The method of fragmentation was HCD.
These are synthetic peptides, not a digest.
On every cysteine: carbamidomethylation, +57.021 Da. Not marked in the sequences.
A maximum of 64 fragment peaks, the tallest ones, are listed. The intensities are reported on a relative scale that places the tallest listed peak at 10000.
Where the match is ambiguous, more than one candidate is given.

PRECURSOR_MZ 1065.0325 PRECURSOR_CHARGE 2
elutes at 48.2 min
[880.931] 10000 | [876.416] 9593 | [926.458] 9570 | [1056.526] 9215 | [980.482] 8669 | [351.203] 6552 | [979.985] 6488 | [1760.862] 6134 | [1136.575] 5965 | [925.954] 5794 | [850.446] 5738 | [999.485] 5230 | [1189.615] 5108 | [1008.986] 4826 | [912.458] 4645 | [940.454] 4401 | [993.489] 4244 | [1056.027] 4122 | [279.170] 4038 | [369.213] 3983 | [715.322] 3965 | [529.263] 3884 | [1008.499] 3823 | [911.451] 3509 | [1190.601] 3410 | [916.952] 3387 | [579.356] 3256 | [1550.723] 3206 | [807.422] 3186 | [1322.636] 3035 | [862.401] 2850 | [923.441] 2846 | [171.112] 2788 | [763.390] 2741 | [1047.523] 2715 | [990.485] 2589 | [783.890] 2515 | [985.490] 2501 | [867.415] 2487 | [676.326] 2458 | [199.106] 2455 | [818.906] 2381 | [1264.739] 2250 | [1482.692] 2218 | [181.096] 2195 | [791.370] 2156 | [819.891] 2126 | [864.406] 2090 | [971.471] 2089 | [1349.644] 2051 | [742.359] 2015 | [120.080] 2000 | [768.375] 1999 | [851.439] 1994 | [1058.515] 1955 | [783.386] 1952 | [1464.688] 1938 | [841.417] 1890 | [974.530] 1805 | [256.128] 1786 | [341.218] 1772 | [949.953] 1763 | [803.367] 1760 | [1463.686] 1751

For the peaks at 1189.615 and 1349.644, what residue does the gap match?
The gap amounts to 160.029; the matching residue is cysteine (C) with carbamidomethylation at residue mass 160.031.

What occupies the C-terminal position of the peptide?
Leucine or isoleucine, symbol L/I.

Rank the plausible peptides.
LGPTPLSNCPVGEKDADVFL
P(correct): 99%

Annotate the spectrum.
mz,ion
279.17,y2
807.42,y7
993.49,y9
1189.62,y11
1349.64,y12
1463.69,y13
1550.72,y14
1760.86,y16
880.93,y16^2+
979.99,y18^2+
1008.50,y19^2+
171.11,b2
369.21,b4
579.36,b6
940.45,b9
1136.58,b11
1322.64,b13
783.39,b15^2+
818.91,b16^2+
876.42,b17^2+
925.95,b18^2+
999.49,b19^2+
971.47,y18-17^2+
351.20,b4-18
763.39,b8-17
923.44,b9-17
867.42,b17-18^2+
916.95,b18-18^2+
990.49,b19-18^2+
341.22,a4
912.46,a9
1056.03,prec-18^2+
1056.53,prec-17^2+
181.10,int. PT-18
199.11,int. PT
256.13,int. GPT
120.08,Imm-F
783.89,b15^2+ iso1
926.46,b18^2+ iso1
980.48,y18^2+ iso1
1464.69,y13 iso1

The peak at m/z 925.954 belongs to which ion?
That's b18^2+ at m/z 925.954, in other words the first 18 residues (LGPTPLSNCPVGEKDADV), charge 2+.

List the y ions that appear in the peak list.
y2, y7, y9, y11, y12, y13, y14, y16, y18 and y19.

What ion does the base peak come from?
At m/z 880.931 the ion is y16^2+, which denotes the last 16 residues (PLSNCPVGEKDADVFL), charge 2+.

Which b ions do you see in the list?
b2, b4, b6, b9, b11, b13, b15, b16, b17, b18 and b19.